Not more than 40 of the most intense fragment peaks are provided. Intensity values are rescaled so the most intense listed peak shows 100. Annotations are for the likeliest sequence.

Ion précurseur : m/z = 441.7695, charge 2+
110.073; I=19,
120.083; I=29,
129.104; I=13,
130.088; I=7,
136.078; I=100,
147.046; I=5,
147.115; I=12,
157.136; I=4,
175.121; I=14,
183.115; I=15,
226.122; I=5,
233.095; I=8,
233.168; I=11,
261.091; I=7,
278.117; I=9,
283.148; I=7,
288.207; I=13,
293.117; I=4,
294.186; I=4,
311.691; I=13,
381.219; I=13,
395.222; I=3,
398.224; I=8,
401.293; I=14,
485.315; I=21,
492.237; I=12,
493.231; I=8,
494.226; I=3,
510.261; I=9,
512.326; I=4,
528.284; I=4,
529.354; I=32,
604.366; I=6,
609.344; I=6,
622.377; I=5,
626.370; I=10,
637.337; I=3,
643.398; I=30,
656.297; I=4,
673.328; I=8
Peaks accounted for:
110.073  imm. H
120.083  imm. F
129.104  y1-H2O
130.088  y1-NH3
147.115  y1
233.168  a2
311.691  y5++
398.224  b3
485.315  y4
622.377  y5
First choice: FLHPQLK
Chance of being right: 0.95

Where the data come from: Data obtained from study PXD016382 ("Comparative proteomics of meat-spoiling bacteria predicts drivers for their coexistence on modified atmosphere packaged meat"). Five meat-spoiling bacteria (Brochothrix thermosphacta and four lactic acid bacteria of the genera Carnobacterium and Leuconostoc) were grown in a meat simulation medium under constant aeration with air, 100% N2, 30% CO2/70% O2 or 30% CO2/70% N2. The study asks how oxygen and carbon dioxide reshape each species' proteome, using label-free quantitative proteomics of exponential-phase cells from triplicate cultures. Experimental condition: material: bacterial cells; medium: meat simulation medium; time: exponential growth phase. enzyme=trypsin. Tandem mass spectra were obtained on Q Exactive HF-X by means of HCD fragmentation.